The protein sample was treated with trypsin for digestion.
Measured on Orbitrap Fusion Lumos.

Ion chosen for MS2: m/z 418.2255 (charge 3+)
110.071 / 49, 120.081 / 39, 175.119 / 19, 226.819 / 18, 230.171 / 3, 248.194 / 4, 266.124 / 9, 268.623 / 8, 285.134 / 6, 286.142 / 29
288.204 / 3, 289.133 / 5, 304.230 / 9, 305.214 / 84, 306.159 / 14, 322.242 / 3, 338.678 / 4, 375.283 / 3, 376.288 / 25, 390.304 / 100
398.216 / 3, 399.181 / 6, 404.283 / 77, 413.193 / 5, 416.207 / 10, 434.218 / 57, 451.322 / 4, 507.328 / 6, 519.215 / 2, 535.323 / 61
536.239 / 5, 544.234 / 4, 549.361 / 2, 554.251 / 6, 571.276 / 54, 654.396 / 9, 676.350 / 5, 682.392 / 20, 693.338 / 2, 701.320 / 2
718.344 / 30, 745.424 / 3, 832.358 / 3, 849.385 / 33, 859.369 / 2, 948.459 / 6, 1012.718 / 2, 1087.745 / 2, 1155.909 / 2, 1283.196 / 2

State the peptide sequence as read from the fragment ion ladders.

A neutral mass of 1251.655 Da follows from the precursor at m/z 418.2255 with charge 3+.

The y-ion series, read from the C-terminus, with a start of 19.018 (water plus a proton):
y1 175.119: +156.101 = R
y2 306.159: +131.040 = M
y3 434.218: +128.059 = Q
y4 571.276: +137.058 = H
y5 718.344: +147.068 = F
y6 849.385: +131.041 = M
Mass difference, last y ion to MH+: 403.28 = V with the terminal +304.21

With a proton (1.007) as the starting point, the b ladder from the N-terminus reads:
b1 404.283: +403.276 = V with the terminal +304.21
b2 535.323: +131.040 = M
b3 682.392: +147.069 = F

The matched peptide reads [+304.2071]-VMFHQMR and has a calculated mass of 1251.654 Da.

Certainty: confident
Matched peaks:
- H immonium, 110.071
- F immonium, 120.081
- y1, 175.119
- int. HQ, 266.124
- int. FH, 285.134
- y4++, 286.142
- y2-NH3, 289.133
- tag ion, 305.214
- y2, 306.159
- a1, 376.288
- b1, 404.283
- int. FHQ, 413.193
- y3-H2O, 416.207
- y3, 434.218
- a2, 507.328
- b2, 535.323
- int. MFHQ, 544.234
- y4-NH3, 554.251
- y4, 571.276
- a3, 654.396
- b3, 682.392
- y5-NH3, 701.320
- y5, 718.344
- y6-NH3, 832.358
- y6, 849.385